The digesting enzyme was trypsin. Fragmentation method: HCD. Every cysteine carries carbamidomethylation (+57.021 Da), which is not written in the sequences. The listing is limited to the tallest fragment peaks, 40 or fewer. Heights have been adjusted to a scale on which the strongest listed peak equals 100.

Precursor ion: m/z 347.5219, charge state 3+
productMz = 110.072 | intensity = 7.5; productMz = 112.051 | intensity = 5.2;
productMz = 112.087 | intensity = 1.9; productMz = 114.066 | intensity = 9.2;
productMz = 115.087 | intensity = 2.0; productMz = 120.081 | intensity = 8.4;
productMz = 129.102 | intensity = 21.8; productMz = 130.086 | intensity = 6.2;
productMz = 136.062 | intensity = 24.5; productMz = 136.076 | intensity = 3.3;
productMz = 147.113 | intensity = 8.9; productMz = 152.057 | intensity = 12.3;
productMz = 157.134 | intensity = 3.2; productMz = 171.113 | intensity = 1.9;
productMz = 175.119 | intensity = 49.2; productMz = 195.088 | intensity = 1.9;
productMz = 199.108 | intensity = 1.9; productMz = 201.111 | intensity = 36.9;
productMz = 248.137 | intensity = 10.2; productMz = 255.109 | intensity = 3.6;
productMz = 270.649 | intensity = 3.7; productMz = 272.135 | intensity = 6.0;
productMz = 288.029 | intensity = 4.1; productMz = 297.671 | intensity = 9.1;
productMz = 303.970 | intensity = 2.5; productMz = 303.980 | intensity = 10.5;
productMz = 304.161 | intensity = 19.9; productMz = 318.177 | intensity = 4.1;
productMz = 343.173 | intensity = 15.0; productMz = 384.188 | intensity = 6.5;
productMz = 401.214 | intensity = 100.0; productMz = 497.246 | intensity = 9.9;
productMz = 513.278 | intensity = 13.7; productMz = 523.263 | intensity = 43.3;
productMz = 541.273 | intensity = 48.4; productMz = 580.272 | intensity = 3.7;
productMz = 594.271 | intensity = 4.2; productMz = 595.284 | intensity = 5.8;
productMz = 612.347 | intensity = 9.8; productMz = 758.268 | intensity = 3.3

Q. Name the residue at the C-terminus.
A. Arginine (R).

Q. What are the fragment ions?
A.
  175.119 y1
  304.161 y2
  401.214 y3
  201.111 y3++
  272.135 b2
  343.173 b3
  541.273 b5
  384.188 y3-NH3
  255.109 b2-NH3
  523.263 b5-H2O
  513.278 a5
  171.113 int. PT-CO
  199.108 int. PT
  112.087 immonium R-NH3

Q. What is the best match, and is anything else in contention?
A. DRAPTVPER 99%